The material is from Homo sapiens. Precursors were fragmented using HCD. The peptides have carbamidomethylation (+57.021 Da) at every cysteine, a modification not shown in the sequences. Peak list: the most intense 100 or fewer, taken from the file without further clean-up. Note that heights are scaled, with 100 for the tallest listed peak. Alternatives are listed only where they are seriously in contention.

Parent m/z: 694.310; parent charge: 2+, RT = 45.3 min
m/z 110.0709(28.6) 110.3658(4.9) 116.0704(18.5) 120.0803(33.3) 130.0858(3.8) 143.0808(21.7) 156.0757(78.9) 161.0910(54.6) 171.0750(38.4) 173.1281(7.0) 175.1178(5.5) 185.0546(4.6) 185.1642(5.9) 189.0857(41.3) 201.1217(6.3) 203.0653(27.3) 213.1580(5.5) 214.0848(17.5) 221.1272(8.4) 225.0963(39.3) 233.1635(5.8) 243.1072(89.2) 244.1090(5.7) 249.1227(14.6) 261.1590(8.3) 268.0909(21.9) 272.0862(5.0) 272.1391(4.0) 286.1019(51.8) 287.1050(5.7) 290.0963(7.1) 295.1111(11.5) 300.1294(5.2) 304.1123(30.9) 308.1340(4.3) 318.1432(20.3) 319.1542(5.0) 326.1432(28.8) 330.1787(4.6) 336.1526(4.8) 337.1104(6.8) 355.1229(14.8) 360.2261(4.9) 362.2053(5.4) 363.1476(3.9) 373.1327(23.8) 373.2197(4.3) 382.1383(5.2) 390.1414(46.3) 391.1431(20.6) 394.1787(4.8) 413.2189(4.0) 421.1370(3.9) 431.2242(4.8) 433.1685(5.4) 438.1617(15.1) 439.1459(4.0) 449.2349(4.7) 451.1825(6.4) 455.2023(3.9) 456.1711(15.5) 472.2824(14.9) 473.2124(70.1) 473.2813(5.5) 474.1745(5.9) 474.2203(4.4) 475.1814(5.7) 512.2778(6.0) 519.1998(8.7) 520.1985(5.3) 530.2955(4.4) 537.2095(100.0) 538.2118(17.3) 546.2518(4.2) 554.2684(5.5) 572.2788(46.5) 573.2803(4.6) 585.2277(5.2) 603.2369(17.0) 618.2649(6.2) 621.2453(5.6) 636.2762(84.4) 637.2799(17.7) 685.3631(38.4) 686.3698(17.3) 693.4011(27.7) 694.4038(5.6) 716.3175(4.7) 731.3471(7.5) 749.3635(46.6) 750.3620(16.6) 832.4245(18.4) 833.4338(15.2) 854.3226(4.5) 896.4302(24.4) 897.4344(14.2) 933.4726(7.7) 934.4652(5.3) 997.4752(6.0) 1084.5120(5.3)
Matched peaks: 156.0757 = y1 | 243.1072 = y2 | 390.1414 = y3 | 537.2095 = y4 | 636.2762 = y5 | 749.3635 = y6 | 896.4302 = y7 | 997.4752 = y8 | 1084.5120 = y9 | 189.0857 = b2 | 304.1123 = b3 | 225.0963 = y2-H2O | 326.1432 = y3-CH4SO | 473.2124 = y4-CH4SO | 519.1998 = y4-H2O | 572.2788 = y5-CH4SO | 618.2649 = y5-H2O | 685.3631 = y6-CH4SO | 731.3471 = y6-H2O | 832.4245 = y7-CH4SO | 933.4726 = y8-CH4SO | 171.0750 = b2-H2O | 286.1019 = b3-H2O | 373.1327 = b4-H2O | 621.2453 = b6-H2O | 161.0910 = a2 | 185.0546 = int(SD-H2O) | 185.1642 = int(LV-CO) | 203.0653 = int(SD) | 213.1580 = int(LV) | 221.1272 = int(TF-CO) | 233.1635 = int(FL-CO) | 249.1227 = int(TF) | 261.1590 = int(FL) | 272.0862 = int(SDS-H2O) | 290.0963 = int(SDS) | 295.1111 = int(FM[Oxidation]) | 318.1432 = int(STF-H2O) | 336.1526 = int(STF) | 360.2261 = int(FLV) | 362.2053 = int(TFL) | 382.1383 = int(FM[Oxidation]S) | 391.1431 = int(SDST) | 394.1787 = int(VFM[Oxidation]) | 449.2349 = int(STFL) | 451.1825 = int(DSTF) | 110.0709 = imm H | 120.0803 = imm F | 244.1090 = y2 iso1 | 287.1050 = b3-H2O iso1 | 474.2203 = y4-CH4SO iso1 | 520.1985 = y4-H2O iso1 | 538.2118 = y4 iso1 | 573.2803 = y5-CH4SO iso1 | 637.2799 = y5 iso1 | 686.3698 = y6-CH4SO iso1 | 750.3620 = y6 iso1 | 833.4338 = y7-CH4SO iso1 | 897.4344 = y7 iso1
Matches:
#1 TSDSTFLVFM[Oxidation]SH, very high, 99%
PTMs: oxidation on M10
Theoretical neutral mass: 1386.6126 Da
Intensity explained: 80%
Cleavages seen: 10 of 11
Organism: Homo sapiens
Neutral mass: 1386.605 Da
Residues the ladder does not order: T1-S2